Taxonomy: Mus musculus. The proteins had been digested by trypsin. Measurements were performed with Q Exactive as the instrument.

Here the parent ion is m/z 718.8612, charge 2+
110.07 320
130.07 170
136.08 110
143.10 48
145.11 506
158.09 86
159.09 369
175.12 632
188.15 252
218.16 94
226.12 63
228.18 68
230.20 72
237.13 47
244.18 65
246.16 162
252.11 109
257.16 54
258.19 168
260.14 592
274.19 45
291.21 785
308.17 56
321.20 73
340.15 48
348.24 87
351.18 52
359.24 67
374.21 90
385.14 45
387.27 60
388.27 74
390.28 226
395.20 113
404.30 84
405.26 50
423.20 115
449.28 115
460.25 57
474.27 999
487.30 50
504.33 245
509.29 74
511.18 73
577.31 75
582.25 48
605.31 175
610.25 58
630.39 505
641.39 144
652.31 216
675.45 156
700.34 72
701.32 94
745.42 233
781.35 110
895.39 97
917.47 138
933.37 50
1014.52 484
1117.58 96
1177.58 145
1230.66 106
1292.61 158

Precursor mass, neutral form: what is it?
Computed: 1435.708 Da. Method: (m/z − 1.00728) × 2.

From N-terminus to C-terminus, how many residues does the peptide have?
The peptide is 12 residues long.

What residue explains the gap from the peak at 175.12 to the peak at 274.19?
Spacing 99.07 -> valine (V), residue mass 99.07.

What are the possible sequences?
[+144.1021]-DYPGDDGSVLVR, 99%

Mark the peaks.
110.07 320 ?
130.07 170 ?
136.08 110 Y immonium
143.10 48 ?
145.11 506 cleaved tag
158.09 86 y1-NH3
159.09 369 ?
175.12 632 y1
188.15 252 ?
218.16 94 ?
226.12 63 ?
228.18 68 ?
230.20 72 ?
237.13 47 ?
244.18 65 ?
246.16 162 ?
252.11 109 ?
257.16 54 y2-NH3
258.19 168 ?
260.14 592 b1
274.19 45 y2
291.21 785 ?
308.17 56 ?
321.20 73 ?
340.15 48 ?
348.24 87 ?
351.18 52 ?
359.24 67 ?
374.21 90 ?
385.14 45 PGDD internal
387.27 60 y3
388.27 74 ?
390.28 226 ?
395.20 113 a2
404.30 84 ?
405.26 50 ?
423.20 115 b2
449.28 115 ?
460.25 57 ?
474.27 999 ?
487.30 50 ?
504.33 245 ?
509.29 74 ?
511.18 73 ?
577.31 75 ?
582.25 48 ?
605.31 175 ?
610.25 58 ?
630.39 505 y6
641.39 144 ?
652.31 216 ?
675.45 156 ?
700.34 72 ?
701.32 94 ?
745.42 233 y7
781.35 110 ?
895.39 97 ?
917.47 138 y9
933.37 50 b8-H2O
1014.52 484 y10
1117.58 96 ?
1177.58 145 y11
1230.66 106 ?
1292.61 158 ?

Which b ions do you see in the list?
b1 and b2.